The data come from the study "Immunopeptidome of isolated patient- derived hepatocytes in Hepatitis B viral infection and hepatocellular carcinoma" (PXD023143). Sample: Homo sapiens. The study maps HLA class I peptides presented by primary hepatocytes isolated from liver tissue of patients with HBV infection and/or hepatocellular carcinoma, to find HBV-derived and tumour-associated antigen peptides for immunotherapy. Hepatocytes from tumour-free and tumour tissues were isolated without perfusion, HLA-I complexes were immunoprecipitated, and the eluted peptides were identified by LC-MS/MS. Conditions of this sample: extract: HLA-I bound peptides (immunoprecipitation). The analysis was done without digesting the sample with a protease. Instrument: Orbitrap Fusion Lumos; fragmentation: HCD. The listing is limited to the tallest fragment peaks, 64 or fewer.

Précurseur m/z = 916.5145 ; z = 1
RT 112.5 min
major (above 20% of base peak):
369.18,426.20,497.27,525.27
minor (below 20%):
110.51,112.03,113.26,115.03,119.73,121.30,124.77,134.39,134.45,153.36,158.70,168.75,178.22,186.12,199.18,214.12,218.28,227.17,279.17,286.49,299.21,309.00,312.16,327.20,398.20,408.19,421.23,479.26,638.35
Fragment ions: [(279.17, "y2 +LF"), (312.16, "b3 +[-17.0265]-QSI"), (369.18, "b4 +G"), (426.20, "b5 +G"), (525.27, "b6 +V"), (638.35, "b7 +I"), (408.19, "b5-H2O"), (398.20, "a5"), (497.27, "a6"), (199.18, "internal IL-CO"), (214.12, "internal GGV"), (227.17, "internal IL"), (327.20, "internal IGGV")]
Best hit: [-17.0265]-QSIGGVILF
Chance of being right: 99%
Also possible: none
Bond coverage: 5 of 8
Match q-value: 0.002
Protein: Fructose-bisphosphate aldolase B (ALDOB, P05062)
Taxon: Homo sapiens